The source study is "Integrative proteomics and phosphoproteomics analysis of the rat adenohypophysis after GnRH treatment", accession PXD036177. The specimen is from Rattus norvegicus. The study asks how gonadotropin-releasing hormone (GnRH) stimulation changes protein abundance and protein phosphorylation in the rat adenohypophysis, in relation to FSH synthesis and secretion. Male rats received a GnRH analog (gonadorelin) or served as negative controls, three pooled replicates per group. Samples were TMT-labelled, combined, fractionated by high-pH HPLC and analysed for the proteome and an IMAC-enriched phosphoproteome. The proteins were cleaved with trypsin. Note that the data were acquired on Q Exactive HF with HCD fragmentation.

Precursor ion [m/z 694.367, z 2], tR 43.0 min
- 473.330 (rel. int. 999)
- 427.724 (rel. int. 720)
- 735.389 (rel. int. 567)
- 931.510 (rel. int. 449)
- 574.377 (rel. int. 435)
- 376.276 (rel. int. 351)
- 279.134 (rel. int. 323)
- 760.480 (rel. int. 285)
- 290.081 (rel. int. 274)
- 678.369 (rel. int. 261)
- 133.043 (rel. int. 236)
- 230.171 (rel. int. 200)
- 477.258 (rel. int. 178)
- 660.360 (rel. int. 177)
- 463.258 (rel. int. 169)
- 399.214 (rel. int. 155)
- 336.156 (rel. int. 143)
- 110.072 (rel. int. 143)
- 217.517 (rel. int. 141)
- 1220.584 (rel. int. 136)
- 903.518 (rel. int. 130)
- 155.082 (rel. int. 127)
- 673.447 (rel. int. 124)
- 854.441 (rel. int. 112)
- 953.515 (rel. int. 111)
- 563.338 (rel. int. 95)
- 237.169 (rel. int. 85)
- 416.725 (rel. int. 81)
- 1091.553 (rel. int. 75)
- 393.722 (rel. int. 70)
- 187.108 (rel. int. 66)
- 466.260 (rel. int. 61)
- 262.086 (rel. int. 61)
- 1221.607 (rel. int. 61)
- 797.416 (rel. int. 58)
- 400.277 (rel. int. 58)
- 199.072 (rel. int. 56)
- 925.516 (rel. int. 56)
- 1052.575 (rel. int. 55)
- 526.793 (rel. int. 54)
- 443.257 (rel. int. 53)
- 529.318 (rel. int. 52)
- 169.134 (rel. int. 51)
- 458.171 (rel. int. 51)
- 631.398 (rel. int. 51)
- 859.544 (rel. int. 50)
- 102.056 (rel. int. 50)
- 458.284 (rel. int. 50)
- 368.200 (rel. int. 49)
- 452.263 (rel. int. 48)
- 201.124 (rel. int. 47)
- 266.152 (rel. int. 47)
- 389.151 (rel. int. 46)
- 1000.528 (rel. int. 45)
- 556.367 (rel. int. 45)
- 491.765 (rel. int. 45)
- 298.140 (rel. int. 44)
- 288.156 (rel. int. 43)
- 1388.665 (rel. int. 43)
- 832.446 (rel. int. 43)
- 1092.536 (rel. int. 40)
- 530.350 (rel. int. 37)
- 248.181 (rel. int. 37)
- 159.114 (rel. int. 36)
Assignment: (tmt)-IDAMHGVVGPY, high, 99%
Molecular formula: C60[13C]4H99N14[15N]O17S | Monoisotopic mass: 1386.7169 Da | Matched intensity: 29% | Backbone bonds with an ion: 8 of 10 | From protein: Phosphoglucomutase-1 (Pgm1, P38652) | Order not shown by the fragments: I1-D2, P10-Y11
Annotation:
mz,ion
110.072,imm(H)
230.171,whole tag
279.134,y2
336.156,y3
399.214,b5 2+
427.724,b6 2+
458.284,b2
477.258,b7 2+
526.793,b8 2+
529.318,b3
660.360,b4
797.416,b5
854.441,b6
925.516,a7
953.515,b7
1052.575,b8